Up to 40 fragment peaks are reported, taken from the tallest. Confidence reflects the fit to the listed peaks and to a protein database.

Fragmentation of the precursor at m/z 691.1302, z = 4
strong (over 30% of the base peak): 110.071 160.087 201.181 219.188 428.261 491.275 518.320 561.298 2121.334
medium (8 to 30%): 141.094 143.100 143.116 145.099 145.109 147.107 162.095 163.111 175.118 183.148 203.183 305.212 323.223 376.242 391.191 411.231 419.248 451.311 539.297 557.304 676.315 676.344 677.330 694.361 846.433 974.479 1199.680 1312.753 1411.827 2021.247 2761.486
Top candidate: (itraq8)-ADFK(itraq8)ELVLSNNDLHEPGVR, probability 99%
Formula: C108[13C]14H197N33[15N]2O37 | Mass error: -3.7 ppm | Share of listed intensity explained: 43% | Bond coverage: 10 of 18 | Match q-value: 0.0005 | From protein: Ribonuclease inhibitor (Rnh1, Q91VI7) | Organism: Mus musculus | Neutral mass: 2760.492 Da | Order not shown by the fragments: F3-K4, L8-L13, P16-V18
Interpreted peaks:
  175.118 y1
  428.261 y4
  557.304 y5
  694.361 y6
  846.433 y15^2
  376.242 b1
  491.275 b2
  1199.680 b5
  1312.753 b6
  1411.827 b7
  411.231 y4-NH3
  539.297 y5-H2O
  676.344 y6-H2O
  677.330 y6-NH3
  2761.486 precursor
  110.071 immonium H
  305.212 tag ion

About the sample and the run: The sample analysed here came from Mus musculus. Recorded for this sample: material: cultured fibroblast cells; time: 24 h treatment; medium: DMEM with 10% fetal bovine serum; mixed in run: normal NIH-3T3 and Ras-transformed NIH-3T3 cells treated with vehicle (DMSO), geldanamycin, PU-H71 or pochoxime A. Cleaved with trypsin. Note that the instrument was TripleTOF 5600.